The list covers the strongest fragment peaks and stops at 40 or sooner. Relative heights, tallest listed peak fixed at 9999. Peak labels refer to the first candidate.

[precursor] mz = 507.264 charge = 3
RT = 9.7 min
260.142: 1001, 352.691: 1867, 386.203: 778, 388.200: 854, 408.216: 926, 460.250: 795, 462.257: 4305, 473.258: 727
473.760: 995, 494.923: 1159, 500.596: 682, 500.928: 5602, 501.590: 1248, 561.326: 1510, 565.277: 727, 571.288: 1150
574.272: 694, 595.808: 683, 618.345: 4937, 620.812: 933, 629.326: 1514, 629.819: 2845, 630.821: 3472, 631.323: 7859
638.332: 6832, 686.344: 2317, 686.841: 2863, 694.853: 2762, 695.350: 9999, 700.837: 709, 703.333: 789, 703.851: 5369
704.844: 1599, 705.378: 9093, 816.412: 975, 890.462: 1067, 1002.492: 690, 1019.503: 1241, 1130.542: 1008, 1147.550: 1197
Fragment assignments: y4 462.257, y5 561.326, y6 618.345, y7 705.378, y9 890.462, y10 1019.503, y11 1147.550, y12²⁺ 638.332, y13²⁺ 703.851, y8-NH3 816.412, y8-H2O²⁺ 408.216, y11-NH3 1130.542, y11-H2O²⁺ 565.277, y12-H2O²⁺ 629.326, y12-NH3²⁺ 629.819, y13-H2O²⁺ 694.853, parent-NH3³⁺ 501.590, int. MK 260.142, int. KQE 386.203, int. MKQ 388.200
Putative peptide: LMKQEGQSGVSEVK
Certainty: 99%
Molecular formula: C63H110N18O23S | Share of listed intensity explained: 52% | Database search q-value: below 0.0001 | Precursor neutral mass: 1518.770 Da | Order taken from the database: G6-Q7, S11-K14

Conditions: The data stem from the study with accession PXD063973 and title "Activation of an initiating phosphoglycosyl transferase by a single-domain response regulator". The specimen is from Myxococcus xanthus DK 1622. The sample: strain: DK1622 background; material: cells. Protease: trypsin. The spectra come from Orbitrap Exploris 480, and fragmentation was by HCD.